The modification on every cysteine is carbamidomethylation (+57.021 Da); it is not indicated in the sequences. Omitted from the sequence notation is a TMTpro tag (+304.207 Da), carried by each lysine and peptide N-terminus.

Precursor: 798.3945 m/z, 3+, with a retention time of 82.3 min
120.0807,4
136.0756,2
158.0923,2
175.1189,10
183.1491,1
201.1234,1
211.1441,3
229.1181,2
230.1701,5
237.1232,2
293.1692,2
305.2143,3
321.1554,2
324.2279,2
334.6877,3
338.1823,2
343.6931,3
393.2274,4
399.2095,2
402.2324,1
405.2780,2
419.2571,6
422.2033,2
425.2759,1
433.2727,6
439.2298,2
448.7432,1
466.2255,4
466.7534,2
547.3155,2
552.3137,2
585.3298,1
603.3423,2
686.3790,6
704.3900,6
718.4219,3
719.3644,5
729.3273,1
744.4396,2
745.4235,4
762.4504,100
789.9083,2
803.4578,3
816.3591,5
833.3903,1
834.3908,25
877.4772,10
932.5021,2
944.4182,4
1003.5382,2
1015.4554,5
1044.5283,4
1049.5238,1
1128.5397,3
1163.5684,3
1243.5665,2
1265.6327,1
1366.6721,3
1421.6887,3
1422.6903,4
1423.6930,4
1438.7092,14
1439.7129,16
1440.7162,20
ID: NPSTVEAFDLAQSNSEHSR, probability 99%
Molecular formula: C94[13C]7H158N28[15N]2O37
Calculated mass: 2392.1580 Da
Precursor mass error: +1.5 ppm
Explained intensity: 20%
Bonds covered: 14 of 18
Species: Homo sapiens
Observed mass: 2392.162 Da
Residues whose order the peaks leave open: P2-S3, N14-E16, H17-S18
Peak annotations:
120.0807,4 = imm F
136.0756,2 = ?
158.0923,2 = y(1)-NH3
175.1189,10 = y(1)
183.1491,1 = ?
201.1234,1 = ?
211.1441,3 = ?
229.1181,2 = ?
230.1701,5 = ?
237.1232,2 = ?
293.1692,2 = ?
305.2143,3 = cleaved tag
321.1554,2 = ?
324.2279,2 = ?
334.6877,3 = ?
338.1823,2 = ?
343.6931,3 = ?
393.2274,4 = ?
399.2095,2 = y(3)
402.2324,1 = ?
405.2780,2 = ?
419.2571,6 = b(1)
422.2033,2 = ?
425.2759,1 = ?
433.2727,6 = ?
439.2298,2 = ?
448.7432,1 = ?
466.2255,4 = ?
466.7534,2 = ?
547.3155,2 = ?
552.3137,2 = ?
585.3298,1 = b(3)-H2O
603.3423,2 = b(3)
686.3790,6 = b(4)-H2O
704.3900,6 = b(4)
718.4219,3 = ?
719.3644,5 = ?
729.3273,1 = y(6)
744.4396,2 = ?
745.4235,4 = ?
762.4504,100 = ?
789.9083,2 = ?
803.4578,3 = b(5)
816.3591,5 = y(7)
833.3903,1 = ?
834.3908,25 = ?
877.4772,10 = ?
932.5021,2 = b(6)
944.4182,4 = y(8)
1003.5382,2 = b(7)
1015.4554,5 = y(9)
1044.5283,4 = ?
1049.5238,1 = ?
1128.5397,3 = y(10)
1163.5684,3 = ?
1243.5665,2 = y(11)
1265.6327,1 = b(9)
1366.6721,3 = ?
1421.6887,3 = ?
1422.6903,4 = ?
1423.6930,4 = ?
1438.7092,14 = ?
1439.7129,16 = ?
1440.7162,20 = ?

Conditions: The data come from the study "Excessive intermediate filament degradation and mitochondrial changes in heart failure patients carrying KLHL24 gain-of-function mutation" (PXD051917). The sample material stems from Homo sapiens. Digested with trypsin. These are HCD spectra acquired on Orbitrap Exploris 480.